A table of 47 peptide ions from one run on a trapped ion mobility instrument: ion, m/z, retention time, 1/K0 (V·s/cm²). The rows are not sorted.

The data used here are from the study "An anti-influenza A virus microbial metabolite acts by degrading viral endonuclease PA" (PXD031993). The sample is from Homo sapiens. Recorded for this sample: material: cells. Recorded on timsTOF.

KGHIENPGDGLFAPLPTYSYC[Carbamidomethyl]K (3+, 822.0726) RT 61.8 min; 1/K0 = 1.043
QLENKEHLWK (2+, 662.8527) RT 13.2 min; 1/K0 = 0.978
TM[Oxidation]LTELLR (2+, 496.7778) RT 52.2 min; 1/K0 = 0.872
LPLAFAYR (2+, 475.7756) RT 52.5 min; 1/K0 = 0.842
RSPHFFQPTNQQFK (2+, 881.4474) RT 23.4 min; 1/K0 = 1.092
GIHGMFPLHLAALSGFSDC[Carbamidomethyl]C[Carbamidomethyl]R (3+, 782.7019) RT 68.6 min; 1/K0 = 0.938
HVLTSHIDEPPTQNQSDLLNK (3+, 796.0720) RT 29.5 min; 1/K0 = 0.949
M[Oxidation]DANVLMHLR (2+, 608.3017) RT 34.6 min; 1/K0 = 0.965
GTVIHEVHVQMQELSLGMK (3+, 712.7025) RT 52.1 min; 1/K0 = 0.925
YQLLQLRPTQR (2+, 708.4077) RT 37.7 min; 1/K0 = 1.019
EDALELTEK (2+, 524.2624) RT 26.9 min; 1/K0 = 0.847
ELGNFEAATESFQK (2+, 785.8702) RT 47.5 min; 1/K0 = 1.041
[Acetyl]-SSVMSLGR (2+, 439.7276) RT 12.0 min; 1/K0 = 0.792
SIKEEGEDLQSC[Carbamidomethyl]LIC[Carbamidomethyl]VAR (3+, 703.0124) RT 49.4 min; 1/K0 = 0.877
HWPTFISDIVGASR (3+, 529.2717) RT 69.7 min; 1/K0 = 0.849
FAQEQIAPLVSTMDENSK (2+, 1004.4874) RT 56.9 min; 1/K0 = 1.160
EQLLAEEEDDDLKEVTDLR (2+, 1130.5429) RT 57.1 min; 1/K0 = 1.276
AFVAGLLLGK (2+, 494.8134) RT 64.3 min; 1/K0 = 0.875
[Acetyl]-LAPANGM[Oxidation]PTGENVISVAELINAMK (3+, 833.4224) RT 80.2 min; 1/K0 = 0.965
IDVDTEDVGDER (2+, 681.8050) RT 23.8 min; 1/K0 = 0.963
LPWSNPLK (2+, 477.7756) RT 47.2 min; 1/K0 = 0.870
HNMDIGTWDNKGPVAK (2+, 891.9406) RT 26.7 min; 1/K0 = 1.132
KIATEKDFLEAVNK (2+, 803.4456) RT 33.0 min; 1/K0 = 1.087
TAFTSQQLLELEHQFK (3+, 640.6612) RT 61.9 min; 1/K0 = 0.908
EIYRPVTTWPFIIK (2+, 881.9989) RT 72.8 min; 1/K0 = 1.143
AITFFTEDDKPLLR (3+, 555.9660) RT 58.9 min; 1/K0 = 0.878
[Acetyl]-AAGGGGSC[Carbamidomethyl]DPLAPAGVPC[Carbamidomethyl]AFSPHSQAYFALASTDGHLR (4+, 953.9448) RT 73.1 min; 1/K0 = 1.160
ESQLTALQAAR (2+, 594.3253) RT 27.5 min; 1/K0 = 0.914
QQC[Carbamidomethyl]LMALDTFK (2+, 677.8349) RT 53.1 min; 1/K0 = 0.994
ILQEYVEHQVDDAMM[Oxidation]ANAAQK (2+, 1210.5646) RT 52.5 min; 1/K0 = 1.339
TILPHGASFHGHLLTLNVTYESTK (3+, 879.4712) RT 49.5 min; 1/K0 = 1.030
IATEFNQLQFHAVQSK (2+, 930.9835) RT 44.5 min; 1/K0 = 1.205
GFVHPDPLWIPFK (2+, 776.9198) RT 71.9 min; 1/K0 = 1.109
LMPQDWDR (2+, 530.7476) RT 32.6 min; 1/K0 = 0.849
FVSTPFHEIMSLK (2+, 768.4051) RT 59.2 min; 1/K0 = 1.075
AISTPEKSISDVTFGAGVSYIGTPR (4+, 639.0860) RT 68.9 min; 1/K0 = 0.867
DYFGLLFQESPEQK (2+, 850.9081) RT 76.0 min; 1/K0 = 1.074
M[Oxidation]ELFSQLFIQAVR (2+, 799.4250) RT 80.8 min; 1/K0 = 1.050
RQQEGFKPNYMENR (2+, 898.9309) RT 13.6 min; 1/K0 = 1.115
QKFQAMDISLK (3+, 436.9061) RT 8.3 min; 1/K0 = 0.762
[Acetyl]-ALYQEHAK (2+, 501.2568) RT 8.5 min; 1/K0 = 0.850
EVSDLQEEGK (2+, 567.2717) RT 10.3 min; 1/K0 = 0.885
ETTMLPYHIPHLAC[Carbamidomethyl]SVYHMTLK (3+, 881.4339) RT 60.0 min; 1/K0 = 1.093
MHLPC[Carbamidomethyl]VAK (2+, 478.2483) RT 21.9 min; 1/K0 = 0.816
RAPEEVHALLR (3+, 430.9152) RT 18.9 min; 1/K0 = 0.773
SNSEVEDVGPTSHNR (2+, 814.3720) RT 9.0 min; 1/K0 = 1.023
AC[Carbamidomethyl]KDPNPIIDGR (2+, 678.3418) RT 15.3 min; 1/K0 = 0.966